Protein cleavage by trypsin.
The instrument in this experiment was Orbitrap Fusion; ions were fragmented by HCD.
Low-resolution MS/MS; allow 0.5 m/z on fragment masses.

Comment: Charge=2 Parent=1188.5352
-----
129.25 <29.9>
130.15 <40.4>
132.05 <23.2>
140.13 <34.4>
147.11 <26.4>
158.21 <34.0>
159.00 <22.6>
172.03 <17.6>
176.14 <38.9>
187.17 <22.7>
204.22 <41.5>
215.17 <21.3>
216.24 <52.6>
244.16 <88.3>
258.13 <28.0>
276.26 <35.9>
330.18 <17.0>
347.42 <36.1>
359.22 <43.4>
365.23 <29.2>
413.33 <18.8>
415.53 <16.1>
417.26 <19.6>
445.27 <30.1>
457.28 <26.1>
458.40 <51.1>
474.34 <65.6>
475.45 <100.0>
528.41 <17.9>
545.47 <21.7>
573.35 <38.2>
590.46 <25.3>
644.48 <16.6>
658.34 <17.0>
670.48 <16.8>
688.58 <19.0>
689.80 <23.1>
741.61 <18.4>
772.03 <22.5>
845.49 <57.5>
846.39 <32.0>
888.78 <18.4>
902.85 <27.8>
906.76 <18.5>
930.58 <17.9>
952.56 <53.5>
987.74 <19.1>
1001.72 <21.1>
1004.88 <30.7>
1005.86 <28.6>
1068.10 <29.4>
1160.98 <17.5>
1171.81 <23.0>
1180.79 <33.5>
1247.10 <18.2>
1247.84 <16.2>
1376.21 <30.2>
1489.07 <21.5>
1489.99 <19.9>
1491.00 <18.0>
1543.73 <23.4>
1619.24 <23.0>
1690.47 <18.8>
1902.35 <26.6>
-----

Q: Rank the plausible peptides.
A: GWDDVDAEIEEIREEDQAEK
Confidence: secure, 99%

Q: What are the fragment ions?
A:
y4	475.45
b2	244.16
b4	474.34
a2	216.24
y4-17	458.40
b3	359.22
b5	573.35
y3	347.42
y2	276.26
y8	1004.88
y1-18	129.25
y15^2	902.85
y1	147.11
y4-18 or b4-17	457.28
y5	590.46
a5	545.47
y12	1489.07
b9	1001.72
y12 13C	1489.99
b6 or y11^2	688.58
b7-18	741.61
y3-17	330.18
b6-18	670.48

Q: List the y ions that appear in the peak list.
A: y1, y2, y3, y4, y5, y8, y12 and y15.

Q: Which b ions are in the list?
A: b2, b3, b4, b5 and b9.

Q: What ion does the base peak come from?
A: Identity of m/z 475.45: y4 - the last 4 residues (QAEK), charge 1+.

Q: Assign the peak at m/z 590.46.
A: m/z 590.46, ion y5, the last 5 residues (DQAEK), charge 1+.